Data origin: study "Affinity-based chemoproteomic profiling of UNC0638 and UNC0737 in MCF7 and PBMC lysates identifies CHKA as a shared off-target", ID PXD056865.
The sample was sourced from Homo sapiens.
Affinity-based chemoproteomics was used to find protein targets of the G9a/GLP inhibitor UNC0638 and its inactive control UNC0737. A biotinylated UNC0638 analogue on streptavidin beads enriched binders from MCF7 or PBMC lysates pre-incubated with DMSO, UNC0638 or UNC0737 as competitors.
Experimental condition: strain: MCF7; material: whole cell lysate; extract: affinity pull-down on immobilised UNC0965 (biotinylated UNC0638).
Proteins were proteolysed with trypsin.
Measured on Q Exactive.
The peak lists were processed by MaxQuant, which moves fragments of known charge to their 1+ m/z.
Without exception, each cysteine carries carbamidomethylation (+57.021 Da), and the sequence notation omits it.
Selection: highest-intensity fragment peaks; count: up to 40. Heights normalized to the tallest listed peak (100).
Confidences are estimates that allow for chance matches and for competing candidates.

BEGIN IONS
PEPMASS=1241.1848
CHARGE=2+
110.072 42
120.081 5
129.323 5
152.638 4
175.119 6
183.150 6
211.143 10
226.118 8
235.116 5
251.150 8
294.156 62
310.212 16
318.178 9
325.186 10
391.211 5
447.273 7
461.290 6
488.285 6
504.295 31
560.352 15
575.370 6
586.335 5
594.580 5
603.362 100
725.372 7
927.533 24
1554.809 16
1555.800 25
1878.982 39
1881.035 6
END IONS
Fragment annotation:
- b5, 603.362
- b2, 294.156
- H immonium, 110.072
- y20, 1878.982
- b4, 504.295
- y17 isotope, 1555.800
- b8, 927.533
- PLV internal, 310.212
- y17, 1554.809
- VPQ internal, 325.186
- PL internal, 211.143
- y3, 318.178
- PQ internal, 226.118
- HPLV internal, 447.273
- y5, 488.285
- b19, 1881.035
- a5, 575.370
- PL-CO internal, 183.150
- b3, 391.211
Call: [Carbamyl]-IHPLVPQVPGPVTAAMATGLAVNGK
Conf.: low
Measured neutral mass: 2480.355 Da